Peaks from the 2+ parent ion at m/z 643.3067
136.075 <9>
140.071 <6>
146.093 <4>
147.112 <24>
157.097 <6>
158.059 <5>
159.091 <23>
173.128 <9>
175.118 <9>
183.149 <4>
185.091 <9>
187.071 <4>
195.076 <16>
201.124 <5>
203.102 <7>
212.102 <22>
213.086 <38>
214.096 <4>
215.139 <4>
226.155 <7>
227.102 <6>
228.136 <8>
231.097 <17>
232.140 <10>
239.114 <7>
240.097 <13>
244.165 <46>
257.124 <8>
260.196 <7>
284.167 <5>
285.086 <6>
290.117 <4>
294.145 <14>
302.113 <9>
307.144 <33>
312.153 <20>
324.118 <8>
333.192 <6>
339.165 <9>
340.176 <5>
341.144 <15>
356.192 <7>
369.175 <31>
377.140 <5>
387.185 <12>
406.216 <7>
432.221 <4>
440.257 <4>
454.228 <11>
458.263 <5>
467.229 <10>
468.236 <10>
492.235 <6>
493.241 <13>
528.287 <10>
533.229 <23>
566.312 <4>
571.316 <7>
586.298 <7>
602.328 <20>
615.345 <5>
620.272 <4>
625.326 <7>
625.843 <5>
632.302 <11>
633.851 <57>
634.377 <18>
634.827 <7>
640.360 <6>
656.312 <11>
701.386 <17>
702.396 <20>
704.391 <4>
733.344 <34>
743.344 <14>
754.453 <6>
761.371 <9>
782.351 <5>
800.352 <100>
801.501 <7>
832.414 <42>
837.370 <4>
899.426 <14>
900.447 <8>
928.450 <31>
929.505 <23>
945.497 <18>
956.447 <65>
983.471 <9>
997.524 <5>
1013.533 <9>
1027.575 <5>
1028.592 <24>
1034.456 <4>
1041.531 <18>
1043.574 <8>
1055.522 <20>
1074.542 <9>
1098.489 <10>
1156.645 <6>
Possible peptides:
  ETVGVGSYSVC[+57.0215]K, probability 0.99
Modified residues: carbamidomethylation on C11
Molecular formula: C54H88N14O20S
Calculated mass: 1284.6020 Da
Error: -2.5 ppm
Share of listed intensity explained: 33%
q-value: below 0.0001
Observed mass: 1284.599 Da
Order taken from the database: E1-T2
Fragment assignments: [(147.112, "y1"), (307.144, "y2"), (406.216, "y3"), (493.241, "y4"), (656.312, "y5"), (743.344, "y6"), (800.352, "y7"), (899.426, "y8"), (956.447, "y9"), (1055.522, "y10"), (231.097, "b2"), (387.185, "b4"), (290.117, "y2-NH3"), (782.351, "y7-H2O"), (213.086, "b2-H2O"), (312.153, "b3-H2O"), (369.175, "b4-H2O"), (203.102, "a2"), (136.075, "imm. Y")]

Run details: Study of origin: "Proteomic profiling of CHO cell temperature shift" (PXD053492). Organism of origin: Cricetulus griseus. Recorded for this sample: strain: CHO-K1 (monoclonal antibody producing); material: cells; medium: SFM-II; treatment: temperature shift to 31 °C. The proteins underwent trypsin digestion. Measured on Orbitrap Eclipse (HCD).